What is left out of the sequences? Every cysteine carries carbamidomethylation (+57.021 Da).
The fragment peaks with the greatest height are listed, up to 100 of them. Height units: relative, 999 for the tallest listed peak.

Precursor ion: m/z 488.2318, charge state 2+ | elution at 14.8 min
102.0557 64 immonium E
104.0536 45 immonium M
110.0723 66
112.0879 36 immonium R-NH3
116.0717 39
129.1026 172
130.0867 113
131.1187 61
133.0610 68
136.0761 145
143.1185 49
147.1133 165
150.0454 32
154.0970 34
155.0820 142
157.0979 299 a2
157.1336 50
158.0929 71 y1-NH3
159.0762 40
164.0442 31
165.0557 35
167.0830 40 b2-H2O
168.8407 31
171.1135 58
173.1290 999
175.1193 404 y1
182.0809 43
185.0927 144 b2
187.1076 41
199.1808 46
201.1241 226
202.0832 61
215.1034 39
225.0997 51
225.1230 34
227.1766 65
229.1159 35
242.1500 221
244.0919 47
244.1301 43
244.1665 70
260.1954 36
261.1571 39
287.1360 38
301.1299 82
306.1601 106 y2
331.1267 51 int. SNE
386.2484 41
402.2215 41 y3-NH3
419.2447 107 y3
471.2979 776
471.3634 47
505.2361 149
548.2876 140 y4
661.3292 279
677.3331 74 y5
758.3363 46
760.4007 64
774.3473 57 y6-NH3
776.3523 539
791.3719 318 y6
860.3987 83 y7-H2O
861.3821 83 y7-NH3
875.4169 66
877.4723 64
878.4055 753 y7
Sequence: PSNEEIMR
Assignment confidence: high
Modifications: none | Calculated monoisotopic mass: 974.4491 Da | Error: -0.1 ppm | Matched intensity: 34% | Bond coverage: 7 of 7 | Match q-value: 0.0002 | Protein match: Mitochondrial proton/calcium exchanger protein (LETM1, O95202) | Position in protein: 300-307 | Taxon: Homo sapiens | Precursor neutral mass: 974.449 Da

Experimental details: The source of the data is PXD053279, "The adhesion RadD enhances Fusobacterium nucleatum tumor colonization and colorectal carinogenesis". Species: Homo sapiens. Sample details: strain: HCT116 (prey membrane proteins); material: streptavidin pull-down eluate; genotype: wild type F. nucleatum bait; treatment: bait: biotinylated F. nucleatum membrane proteins. Digestion was done with trypsin. Mass spectrometer: Q Exactive HF. Fragmentation method: HCD.